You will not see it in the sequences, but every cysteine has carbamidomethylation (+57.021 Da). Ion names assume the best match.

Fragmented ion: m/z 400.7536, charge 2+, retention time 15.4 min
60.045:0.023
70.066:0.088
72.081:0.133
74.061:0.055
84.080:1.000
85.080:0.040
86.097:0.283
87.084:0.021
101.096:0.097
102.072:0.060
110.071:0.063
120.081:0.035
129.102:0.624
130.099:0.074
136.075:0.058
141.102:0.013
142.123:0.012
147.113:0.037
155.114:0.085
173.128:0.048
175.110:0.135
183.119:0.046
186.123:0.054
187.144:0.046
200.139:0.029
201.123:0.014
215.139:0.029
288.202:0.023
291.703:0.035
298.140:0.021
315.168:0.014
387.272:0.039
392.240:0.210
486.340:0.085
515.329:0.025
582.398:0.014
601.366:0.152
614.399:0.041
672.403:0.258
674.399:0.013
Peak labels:
mz,ion
288.202,y2
387.272,y3
486.340,y4
601.366,y5
672.403,y6
200.139,b2
315.168,b3
298.140,b3-NH3
392.240,prec-NH3^2
72.081,immonium V
84.080,immonium K-NH3
86.097,immonium L/I
Interpretation: KADVVLR
ID confidence: confident
Elemental formula: C35H65N11O10
Share of listed intensity explained: 54%
Measured neutral mass: 799.493 Da

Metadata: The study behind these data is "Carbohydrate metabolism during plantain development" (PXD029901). Sample from Musa AAB Group. The sample: material: fruit pulp; extract: phenol extraction, ammonium acetate precipitation, tryptic digest. Protein digestion was performed with trypsin. Source instrument: Q Exactive.